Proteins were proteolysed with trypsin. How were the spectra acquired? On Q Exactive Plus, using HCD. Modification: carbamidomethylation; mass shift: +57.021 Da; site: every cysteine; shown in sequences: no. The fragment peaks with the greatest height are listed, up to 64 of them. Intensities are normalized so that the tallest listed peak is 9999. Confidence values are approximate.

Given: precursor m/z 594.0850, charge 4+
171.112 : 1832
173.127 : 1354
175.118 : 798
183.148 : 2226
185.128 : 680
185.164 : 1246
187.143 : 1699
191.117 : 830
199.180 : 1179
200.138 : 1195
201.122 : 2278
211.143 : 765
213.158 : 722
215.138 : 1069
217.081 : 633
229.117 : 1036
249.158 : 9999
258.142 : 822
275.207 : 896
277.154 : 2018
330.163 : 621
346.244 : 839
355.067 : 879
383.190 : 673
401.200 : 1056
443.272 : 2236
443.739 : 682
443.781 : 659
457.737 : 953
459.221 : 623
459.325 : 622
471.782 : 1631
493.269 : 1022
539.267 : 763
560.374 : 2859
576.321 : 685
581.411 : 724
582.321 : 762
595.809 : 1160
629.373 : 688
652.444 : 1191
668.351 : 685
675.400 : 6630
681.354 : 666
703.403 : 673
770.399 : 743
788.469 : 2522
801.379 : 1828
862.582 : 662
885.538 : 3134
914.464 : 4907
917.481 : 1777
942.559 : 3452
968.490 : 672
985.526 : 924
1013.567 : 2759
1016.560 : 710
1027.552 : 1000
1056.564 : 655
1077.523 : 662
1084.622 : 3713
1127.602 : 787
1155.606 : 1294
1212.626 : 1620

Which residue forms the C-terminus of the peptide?
Lysine, symbol K.

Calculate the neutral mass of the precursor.
M = (m/z − 1.00728) × 4 = 2372.311 Da.

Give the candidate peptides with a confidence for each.
YLGSEGIRSNLVAAGPIDTIAKK [0.99]

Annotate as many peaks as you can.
[(249.158, "a2+"), (675.400, "y6+"), (1084.622, "y11+"), (942.559, "y9+"), (885.538, "y8+"), (560.374, "y5+"), (201.122, "ID-CO internal"), (443.272, "y8++"), (183.148, "PI-CO internal"), (277.154, "b2+"), (171.112, "LG internal"), (187.143, "TI-CO internal"), (471.782, "y9++"), (185.164, "LV-CO internal"), (200.138, "AK internal"), (595.809, "b11++"), (215.138, "TI internal"), (401.200, "DTIA internal"), (229.117, "ID internal"), (275.207, "y2+"), (346.244, "y3+"), (258.142, "LGS internal"), (211.143, "PI internal"), (539.267, "b10++"), (213.158, "LV internal"), (185.128, "IA internal"), (383.190, "GPID internal"), (1077.523, "b10+"), (217.081, "SE internal"), (459.325, "y4+"), (330.163, "IDT internal")]

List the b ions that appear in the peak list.
b2, b10 and b11.